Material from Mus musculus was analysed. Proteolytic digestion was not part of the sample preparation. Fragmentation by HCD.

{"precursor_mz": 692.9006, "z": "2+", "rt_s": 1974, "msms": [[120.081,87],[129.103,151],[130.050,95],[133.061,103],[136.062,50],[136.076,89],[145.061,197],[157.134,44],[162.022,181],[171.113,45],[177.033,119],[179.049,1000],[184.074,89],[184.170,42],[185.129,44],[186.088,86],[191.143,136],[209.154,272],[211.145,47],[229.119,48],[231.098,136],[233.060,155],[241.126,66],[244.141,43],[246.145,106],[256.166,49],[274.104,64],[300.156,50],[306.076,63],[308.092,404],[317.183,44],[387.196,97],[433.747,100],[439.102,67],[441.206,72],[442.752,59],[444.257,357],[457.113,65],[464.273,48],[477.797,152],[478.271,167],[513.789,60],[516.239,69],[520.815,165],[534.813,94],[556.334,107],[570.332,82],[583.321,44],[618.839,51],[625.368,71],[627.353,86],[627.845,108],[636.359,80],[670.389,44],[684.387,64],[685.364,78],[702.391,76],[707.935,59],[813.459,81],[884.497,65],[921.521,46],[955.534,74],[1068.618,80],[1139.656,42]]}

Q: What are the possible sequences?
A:
1. SRVTPGSKAAIANL - almost certain

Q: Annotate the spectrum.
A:
229.119  y2-17
244.141  b2
246.145  y2
256.166  internal AAI
300.156  y3-17
317.183  y3
433.747  b9-18^2+
442.752  b9^2+
444.257  b4
478.271  b10^2+
534.813  b11^2+
570.332  b12^2+
618.839  b13-17^2+
627.353  b13^2+
684.387  parent-17^2+
685.364  b7
813.459  b8
884.497  b9
955.534  b10
1068.618  b11
1139.656  b12

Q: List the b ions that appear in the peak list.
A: b2, b4, b7, b8, b9, b10, b11, b12 and b13.

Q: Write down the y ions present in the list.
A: y2 and y3.